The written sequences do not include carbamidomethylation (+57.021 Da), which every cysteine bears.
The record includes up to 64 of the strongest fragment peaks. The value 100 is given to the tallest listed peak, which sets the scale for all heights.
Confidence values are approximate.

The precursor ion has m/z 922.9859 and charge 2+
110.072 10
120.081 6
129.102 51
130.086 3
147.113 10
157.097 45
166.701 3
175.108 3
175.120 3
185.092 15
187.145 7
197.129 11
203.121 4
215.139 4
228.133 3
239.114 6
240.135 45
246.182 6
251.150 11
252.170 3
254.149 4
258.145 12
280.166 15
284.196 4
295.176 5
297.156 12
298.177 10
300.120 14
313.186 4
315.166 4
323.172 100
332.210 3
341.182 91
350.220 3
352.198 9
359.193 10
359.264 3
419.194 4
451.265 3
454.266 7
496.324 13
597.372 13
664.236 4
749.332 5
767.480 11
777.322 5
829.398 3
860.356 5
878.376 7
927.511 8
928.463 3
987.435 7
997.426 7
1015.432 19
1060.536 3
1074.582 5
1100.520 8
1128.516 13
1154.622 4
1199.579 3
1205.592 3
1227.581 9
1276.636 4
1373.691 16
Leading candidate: (+43.01)-LTTLPSDFCGLTHLVK [99%]
Formula: C82H133N21O25S | Mass error: +3.8 ppm | Share of listed intensity explained: 65% | Bonds covered: 13 of 15 | Taxon: Homo sapiens | Observed mass: 1843.957 Da
Fragment ions: {"y(1)": 147.113, "y(2)": 246.182, "y(3)": 359.264, "y(4)": 496.324, "y(5)": 597.372, "y(7)": 767.480, "y(8)": 927.511, "y(9)": 1074.582, "y(11)": 1276.636, "y(12)": 1373.691, "b(1)": 157.097, "b(2)": 258.145, "b(3)": 359.193, "y(1)-NH3": 130.086, "b(2)-H2O": 240.135, "b(3)-H2O": 341.182, "b(4)-H2O": 454.266, "a(1)": 129.102, "PS internal": 185.092, "TL-CO internal": 187.145, "TL-H2O internal": 197.129, "TL internal": 215.139, "TH internal": 239.114, "HL internal": 251.150, "LPS-H2O internal": 280.166, "LPS internal": 298.177, "PSD internal": 300.120, "HLV internal": 350.220, "LTH internal": 352.198, "THLV internal": 451.265, "PSDFCG internal": 664.236, "immonium H": 110.072, "immonium F": 120.081}

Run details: The sample was sourced from Homo sapiens. Sample conditions: clinical group: histologically normal; time: adult; material: platelets; extract: basic reversed-phase peptide fractionation; method: basic reversed-phase fractionation, LTQ Orbitrap Velos; fraction: 02. Proteolysis was carried out with trypsin. Fragmented by HCD.